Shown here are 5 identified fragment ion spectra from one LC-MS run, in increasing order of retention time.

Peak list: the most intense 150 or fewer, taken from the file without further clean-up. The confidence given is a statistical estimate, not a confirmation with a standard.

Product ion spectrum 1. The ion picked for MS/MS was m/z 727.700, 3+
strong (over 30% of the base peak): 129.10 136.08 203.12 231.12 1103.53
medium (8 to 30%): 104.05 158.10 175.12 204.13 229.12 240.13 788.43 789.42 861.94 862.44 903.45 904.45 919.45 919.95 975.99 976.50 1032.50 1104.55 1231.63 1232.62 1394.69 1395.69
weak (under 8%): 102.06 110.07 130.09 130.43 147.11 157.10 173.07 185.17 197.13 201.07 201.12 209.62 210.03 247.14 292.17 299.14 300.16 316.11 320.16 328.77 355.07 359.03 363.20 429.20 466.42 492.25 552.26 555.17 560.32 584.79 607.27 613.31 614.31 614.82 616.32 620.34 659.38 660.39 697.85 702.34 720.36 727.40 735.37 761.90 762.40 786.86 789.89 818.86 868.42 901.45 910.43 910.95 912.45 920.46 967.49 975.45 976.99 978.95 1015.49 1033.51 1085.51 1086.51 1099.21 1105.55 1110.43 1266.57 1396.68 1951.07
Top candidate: MVLDAEKYKAEDEVQREK
How sure: very high
Modifications: none
Species: Homo sapiens
Precursor neutral mass: 2180.078 Da
Order not fixed by the main ion series: M1-V2, A5-E6, Q15-E17
What each peak is: 147.11: y1 | 560.32: y4 | 659.38: y5 | 788.43: y6 | 903.45: y7 | 1032.50: y8 | 1103.53: y9 | 552.26: y9²⁺ | 1231.63: y10 | 616.32: y10²⁺ | 1394.69: y11 | 697.85: y11²⁺ | 761.90: y12²⁺ | 861.94: y14²⁺ | 919.45: y15²⁺ | 975.99: y16²⁺ | 231.12: b2 | 129.10: y1-H2O | 130.09: y1-NH3 | 1085.51: y9-H2O | 1086.51: y9-NH3 | 910.43: y15-H2O²⁺ | 910.95: y15-NH3²⁺ | 967.49: y16-NH3²⁺ | 203.12: a2 | 201.12: internal LD-CO | 229.12: internal LD | 292.17: internal KY | 300.16: internal LDA | 316.11: internal DAE | 363.20: internal YKA | 429.20: internal LDAE | 492.25: internal AEKY | 102.06: Imm-E | 104.05: Imm-M | 136.08: Imm-Y | 204.13: a2 M+1 | 660.39: y5 M+1 | 762.40: y12²⁺ M+1 | 862.44: y14²⁺ M+1 | 919.95: y15²⁺ M+1 | 920.46: y15²⁺ M+2 | 1033.51: y8 M+1 | 1395.69: y11 M+1

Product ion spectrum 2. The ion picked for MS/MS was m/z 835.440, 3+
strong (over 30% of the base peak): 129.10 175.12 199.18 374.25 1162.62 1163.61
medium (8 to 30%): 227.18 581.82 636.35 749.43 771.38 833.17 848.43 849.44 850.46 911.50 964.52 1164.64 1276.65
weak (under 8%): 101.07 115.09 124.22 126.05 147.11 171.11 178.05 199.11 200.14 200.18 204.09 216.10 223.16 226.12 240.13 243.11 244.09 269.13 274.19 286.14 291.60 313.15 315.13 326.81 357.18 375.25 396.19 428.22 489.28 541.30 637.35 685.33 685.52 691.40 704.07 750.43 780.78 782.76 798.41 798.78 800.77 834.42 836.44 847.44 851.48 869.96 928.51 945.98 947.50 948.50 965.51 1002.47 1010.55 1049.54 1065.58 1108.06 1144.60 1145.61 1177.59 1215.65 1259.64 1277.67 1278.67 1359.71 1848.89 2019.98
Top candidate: LIGDAAKNQVAM(+15.99)NPTNTIFDAKR
How sure: very high
Modifications: oxidation on M12
Species: Homo sapiens
Precursor neutral mass: 2503.298 Da
Order not fixed by the main ion series: G3-A6, K7-Q9, A11-M12, A21-K22
What each peak is: 175.12: y1 | 374.25: y3 | 489.28: y4 | 636.35: y5 | 749.43: y6 | 850.46: y7 | 964.52: y8 | 1065.58: y9 | 1162.62: y10 | 581.82: y10²⁺ | 1276.65: y11 | 227.18: b2 | 541.30: b6 | 911.50: b9 | 1010.55: b10 | 947.50: y8-NH3 | 1144.60: y10-H2O | 1259.64: y11-NH3 | 1164.64: b12-CH4SO | 1278.67: b13-CH4SO | 199.18: a2 | 171.11: internal IG | 199.11: internal PT | 200.14: internal AK | 216.10: internal TN | 243.11: internal NQ | 244.09: internal GDA | 286.14: internal IGD | 313.15: internal NPT | 101.07: Imm-Q | 200.18: a2 M+1 | 375.25: y3 M+1 | 637.35: y5 M+1 | 750.43: y6 M+1 | 948.50: y8-NH3 M+1 | 1145.61: y10-H2O M+1

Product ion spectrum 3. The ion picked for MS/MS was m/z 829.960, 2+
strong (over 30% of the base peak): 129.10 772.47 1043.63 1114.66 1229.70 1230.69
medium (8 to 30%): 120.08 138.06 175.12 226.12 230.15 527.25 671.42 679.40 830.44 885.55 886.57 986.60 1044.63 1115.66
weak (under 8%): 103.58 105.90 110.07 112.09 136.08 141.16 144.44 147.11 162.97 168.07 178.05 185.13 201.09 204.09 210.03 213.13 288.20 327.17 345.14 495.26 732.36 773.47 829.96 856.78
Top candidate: Q(+0.98)ATKDAGTITGLNVLR
How sure: very high
Modifications: deamidation on Q1
Species: Homo sapiens
Precursor neutral mass: 1657.905 Da
Order not fixed by the main ion series: Q1-A2, G11-V14
What each peak is: 175.12: y1 | 288.20: y2 | 671.42: y6 | 772.47: y7 | 885.55: y8 | 986.60: y9 | 1043.63: y10 | 1114.66: y11 | 1229.70: y12 | 679.40: y13²⁺ | 201.09: b2 | 527.25: b5-H2O | 829.96: parent²⁺ | 230.15: internal TK | 112.09: Imm-R-NH3 | 773.47: y7 M+1 | 1044.63: y10 M+1 | 1115.66: y11 M+1 | 1230.69: y12 M+1

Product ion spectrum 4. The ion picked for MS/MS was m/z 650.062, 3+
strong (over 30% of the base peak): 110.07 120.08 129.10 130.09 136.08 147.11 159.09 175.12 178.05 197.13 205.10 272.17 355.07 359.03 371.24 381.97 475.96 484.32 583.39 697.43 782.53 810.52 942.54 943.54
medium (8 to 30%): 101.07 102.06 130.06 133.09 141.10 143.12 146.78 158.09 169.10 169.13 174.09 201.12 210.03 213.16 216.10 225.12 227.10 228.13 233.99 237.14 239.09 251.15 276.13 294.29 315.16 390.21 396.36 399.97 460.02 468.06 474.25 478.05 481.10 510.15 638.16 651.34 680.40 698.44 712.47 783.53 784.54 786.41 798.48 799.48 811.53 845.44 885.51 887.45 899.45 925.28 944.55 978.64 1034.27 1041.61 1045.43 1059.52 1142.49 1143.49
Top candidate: ILRSLNLPVGSSQVLVPR
How sure: very high
Modifications: none
Species: Homo sapiens
Precursor neutral mass: 1947.164 Da
Order not fixed by the main ion series: I1-L5, S12-V14
What each peak is: 175.12: y1 | 272.17: y2 | 371.24: y3 | 484.32: y4 | 798.48: y7 | 885.51: y8 | 942.54: y9 | 1041.61: y10 | 583.39: b5 | 697.43: b6 | 810.52: b7 | 158.09: y1-NH3 | 680.40: b6-NH3 | 782.53: a7 | 315.16: internal SLN | 101.07: Imm-Q | 783.53: a7 M+1 | 784.54: a7 M+2 | 799.48: y7 M+1 | 811.53: b7 M+1 | 943.54: y9 M+1 | 944.55: y9 M+2

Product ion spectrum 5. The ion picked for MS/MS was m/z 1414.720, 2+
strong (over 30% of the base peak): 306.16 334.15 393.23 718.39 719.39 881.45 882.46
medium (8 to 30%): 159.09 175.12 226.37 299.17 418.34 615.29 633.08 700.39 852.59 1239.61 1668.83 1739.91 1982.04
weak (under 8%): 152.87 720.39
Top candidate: WFLANLASGGAAGATSLC(+57.02)VVYPLDFAR at M+1
How sure: high
Modifications: carbamidomethylation on C18
Species: Homo sapiens
Precursor neutral mass: 2827.425 Da (M+1 peak)
Order not fixed by the main ion series: W1-F2, L3-A11, G13-L17, C18-V20, P22-D24, F25-A26
What each peak is: 175.12: y1 | 393.23: y3 | 718.39: y6 | 881.45: y7 | 1239.61: y10 | 1668.83: y15 | 1739.91: y16 | 334.15: b2 | 700.39: y6-H2O | 615.29: b5-NH3 | 306.16: a2 | 299.17: internal LAN | 159.09: Imm-W | 719.39: y6 M+1 | 882.46: y7 M+1

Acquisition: The biological material was derived from Homo sapiens. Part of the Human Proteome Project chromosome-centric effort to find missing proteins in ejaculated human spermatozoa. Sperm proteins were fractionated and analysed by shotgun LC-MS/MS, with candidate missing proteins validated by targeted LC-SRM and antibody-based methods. Sample details: material: ejaculated spermatozoa. Proteolytic enzyme: trypsin. Fragmentation method: HCD.